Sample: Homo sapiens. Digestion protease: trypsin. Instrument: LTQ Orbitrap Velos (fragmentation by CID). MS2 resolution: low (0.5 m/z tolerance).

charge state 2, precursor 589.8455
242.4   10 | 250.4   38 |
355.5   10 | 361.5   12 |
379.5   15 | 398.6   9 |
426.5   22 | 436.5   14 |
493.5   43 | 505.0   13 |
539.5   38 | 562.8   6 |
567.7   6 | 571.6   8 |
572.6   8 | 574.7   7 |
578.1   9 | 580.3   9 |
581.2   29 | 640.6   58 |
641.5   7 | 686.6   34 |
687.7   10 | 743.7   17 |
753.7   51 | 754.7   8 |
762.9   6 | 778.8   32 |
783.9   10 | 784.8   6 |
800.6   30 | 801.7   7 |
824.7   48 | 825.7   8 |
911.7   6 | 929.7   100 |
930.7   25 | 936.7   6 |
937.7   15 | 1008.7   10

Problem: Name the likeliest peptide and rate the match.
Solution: GLALALFGGEPK[+6.0201] (99%)

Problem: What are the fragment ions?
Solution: 250.4 is y2, 379.5 is y3, 436.5 is y4, 493.5 is y5, 640.6 is y6, 753.7 is y7, 824.7 is y8, 937.7 is y9, 1008.7 is y10, 505.0 is y10^2, 242.4 is b3, 355.5 is b4, 426.5 is b5, 539.5 is b6, 686.6 is b7, 743.7 is b8, 800.6 is b9, 929.7 is b10, 361.5 is y3-H2O, 911.7 is b10-H2O, 398.6 is a5, 581.2 is precursor-H2O^2, 641.5 is y6 13C, 687.7 is b7 13C, 754.7 is y7 13C, 801.7 is b9 13C, 825.7 is y8 13C, 930.7 is b10 13C

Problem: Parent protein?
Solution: DNA replication licensing factor MCM2 (MCM2, P49736), residues 494 to 505.

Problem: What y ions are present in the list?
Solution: y2, y3, y4, y5, y6, y7, y8, y9 and y10.

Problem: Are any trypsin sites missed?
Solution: The peptide contains none.